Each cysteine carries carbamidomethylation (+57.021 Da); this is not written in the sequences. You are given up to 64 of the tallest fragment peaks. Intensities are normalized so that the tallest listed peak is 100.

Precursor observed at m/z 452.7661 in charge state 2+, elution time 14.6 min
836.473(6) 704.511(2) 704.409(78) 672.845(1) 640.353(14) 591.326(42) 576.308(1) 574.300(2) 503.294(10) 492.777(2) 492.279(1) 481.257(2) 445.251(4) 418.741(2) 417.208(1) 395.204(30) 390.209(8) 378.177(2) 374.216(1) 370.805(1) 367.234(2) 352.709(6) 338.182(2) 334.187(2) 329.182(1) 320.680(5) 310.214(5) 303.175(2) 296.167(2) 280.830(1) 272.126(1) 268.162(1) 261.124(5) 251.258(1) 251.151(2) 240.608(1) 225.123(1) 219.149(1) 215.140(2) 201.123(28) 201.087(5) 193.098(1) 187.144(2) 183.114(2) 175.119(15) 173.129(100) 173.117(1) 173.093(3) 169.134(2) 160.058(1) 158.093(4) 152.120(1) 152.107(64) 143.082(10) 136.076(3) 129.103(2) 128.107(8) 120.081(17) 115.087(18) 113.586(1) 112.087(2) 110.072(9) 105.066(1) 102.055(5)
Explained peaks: 175.119 = y1; 338.182 = y2; 395.204 = y3; 591.326 = y4; 296.167 = y4^2+; 704.409 = y5; 352.709 = y5^2+; 201.123 = b2; 158.093 = y1-NH3; 378.177 = y3-NH3; 574.300 = y4-NH3; 183.114 = b2-H2O; 173.129 = a2; 310.214 = internal-LK[Crotonyl]; 367.234 = internal-LK[Crotonyl]G; 112.087 = immonium R-NH3; 136.076 = immonium Y
ID: SILK[Crotonyl]GYR
Confidence: very high
Lower-ranked matches: none
Error: -0.2 ppm; Protein match: Uncharacterized protein YggE (yggE, P0ADS7); Species: Escherichia coli; Measured neutral mass: 903.518 Da; Stretches of unproven order: S1-I2

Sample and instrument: Source species: Escherichia coli. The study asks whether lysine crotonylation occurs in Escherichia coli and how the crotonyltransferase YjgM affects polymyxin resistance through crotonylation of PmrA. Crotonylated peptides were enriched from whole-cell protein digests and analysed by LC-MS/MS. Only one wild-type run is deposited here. Conditions of this sample: material: whole-cell protein; genotype: wild type; extract: crotonyl-lysine peptide enrichment. Digestion: trypsin. These are HCD spectra acquired on Q Exactive.